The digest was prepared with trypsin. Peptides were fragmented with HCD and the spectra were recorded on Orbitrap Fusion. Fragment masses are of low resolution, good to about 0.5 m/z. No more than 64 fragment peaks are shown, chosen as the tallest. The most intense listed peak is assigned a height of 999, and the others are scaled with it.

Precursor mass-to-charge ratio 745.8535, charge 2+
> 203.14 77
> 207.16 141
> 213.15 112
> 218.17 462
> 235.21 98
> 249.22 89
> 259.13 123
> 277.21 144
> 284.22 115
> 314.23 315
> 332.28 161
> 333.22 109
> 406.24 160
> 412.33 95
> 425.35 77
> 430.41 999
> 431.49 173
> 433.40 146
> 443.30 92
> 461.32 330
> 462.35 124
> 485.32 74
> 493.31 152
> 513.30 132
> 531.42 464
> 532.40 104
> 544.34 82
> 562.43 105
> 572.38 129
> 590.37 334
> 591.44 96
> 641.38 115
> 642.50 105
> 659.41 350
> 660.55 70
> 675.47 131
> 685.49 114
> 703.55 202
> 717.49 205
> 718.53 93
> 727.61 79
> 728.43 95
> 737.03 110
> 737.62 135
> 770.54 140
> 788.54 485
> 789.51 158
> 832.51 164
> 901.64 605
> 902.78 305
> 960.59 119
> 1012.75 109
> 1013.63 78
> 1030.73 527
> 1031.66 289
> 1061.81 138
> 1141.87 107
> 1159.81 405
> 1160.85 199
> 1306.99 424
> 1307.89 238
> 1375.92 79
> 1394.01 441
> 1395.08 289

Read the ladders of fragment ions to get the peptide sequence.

The precursor m/z of 745.8535 at charge 2+ translates to a neutral mass of 1489.692 Da.

From the C-terminus, the y series, with water plus one proton (19.018) as its origin:
y2 218.17: +199.15 = maybe A + K/Q; order not shown
y4 430.41: +212.24 = maybe D + P, or L/I + V; order not shown
y5 531.42: +101.01 = T
y6 659.41: +127.99 = K/Q
y7 788.54: +129.13 = E
y8 901.64: +113.10 = L/I
y9 1030.73: +129.09 = E
y10 1159.81: +129.08 = E
y11 1306.99: +147.18 = F
y12 1394.01: +87.02 = S
Subtract the last y ion from the whole peptide (MH+): 96.69 = P

b series | from N-terminus | start H+ (1.007):
b 332.28: +331.27 = an open gap
b 461.32: +129.04 = E
b 590.37: +129.05 = E
b 703.55: +113.18 = L/I
b 832.51: +128.96 = E
b 960.59: +128.08 = K/Q

These steps get as far as PSFEELE(K/Q)T[212.24][199.15], leaving the gaps open. L stands for leucine or isoleucine, which have the same mass.

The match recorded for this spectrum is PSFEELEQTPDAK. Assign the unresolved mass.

PD accounts for the 212.24 gap (calc. 212.080).
AK accounts for the 199.15 gap (calc. 199.132).
Its calculated mass is 1489.694 Da, and the precursor gives 1489.692.

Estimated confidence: 0.99
Assigned peaks:
  218.17 y2
  314.23 b3-H2O
  332.28 b3
  412.33 y4-H2O
  430.41 y4
  431.49 y4+i
  433.40 a4
  443.30 b4-H2O
  461.32 b4
  462.35 b4+i
  531.42 y5
  532.40 y5+i
  562.43 a5
  572.38 b5-H2O
  590.37 b5
  591.44 b5+i
  659.41 y6
  660.55 y6+i
  675.47 a6
  685.49 b6-H2O
  703.55 b6
  737.03 precursor-H2O²⁺
  770.54 y7-H2O
  788.54 y7
  789.51 y7+i
  832.51 b7
  901.64 y8
  902.78 y8+i
  960.59 b8
  1030.73 y9
  1031.66 y9+i
  1159.81 y10
  1160.85 y10+i
  1306.99 y11
  1307.89 y11+i
  1375.92 y12-H2O
  1394.01 y12
  1395.08 y12+i